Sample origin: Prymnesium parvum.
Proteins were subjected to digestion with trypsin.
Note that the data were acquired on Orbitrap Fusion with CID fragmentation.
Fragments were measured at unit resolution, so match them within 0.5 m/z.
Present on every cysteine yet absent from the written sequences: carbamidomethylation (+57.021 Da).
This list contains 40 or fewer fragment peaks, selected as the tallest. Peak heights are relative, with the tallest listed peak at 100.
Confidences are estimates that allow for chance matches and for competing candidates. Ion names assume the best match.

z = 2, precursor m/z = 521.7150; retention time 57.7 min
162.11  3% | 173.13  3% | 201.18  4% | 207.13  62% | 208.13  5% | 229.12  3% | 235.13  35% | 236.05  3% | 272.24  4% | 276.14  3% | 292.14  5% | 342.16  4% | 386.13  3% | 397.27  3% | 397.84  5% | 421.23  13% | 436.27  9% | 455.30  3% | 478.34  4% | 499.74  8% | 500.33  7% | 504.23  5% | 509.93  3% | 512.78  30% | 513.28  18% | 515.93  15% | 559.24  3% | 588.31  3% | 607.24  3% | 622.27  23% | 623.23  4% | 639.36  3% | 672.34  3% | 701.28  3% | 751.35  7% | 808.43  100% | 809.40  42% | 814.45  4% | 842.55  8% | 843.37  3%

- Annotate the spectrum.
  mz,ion
276.14,y(2)
436.27,y(3)
622.27,y(4)
751.35,y(5)
808.43,y(6)
478.34,y(7)²⁺
235.13,b(2)
292.14,b(3)
421.23,b(4)
607.24,b(5)
207.13,a(2)
512.78,precursor-H2O²⁺
623.23,y(4) 13C
809.40,y(6) 13C

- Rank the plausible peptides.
  * SFGEWCEK (firm, 99%)

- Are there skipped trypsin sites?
  Missed sites: 0.

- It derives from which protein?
  Aminoacyl-tRNA hydrolase (AB1Y20_014193, A0AB34IF14), residues 118 to 125.

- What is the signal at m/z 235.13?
  m/z 235.13 corresponds to b(2), i.e. the first 2 residues (SF), charge 1+.

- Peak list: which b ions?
  b2, b3, b4 and b5.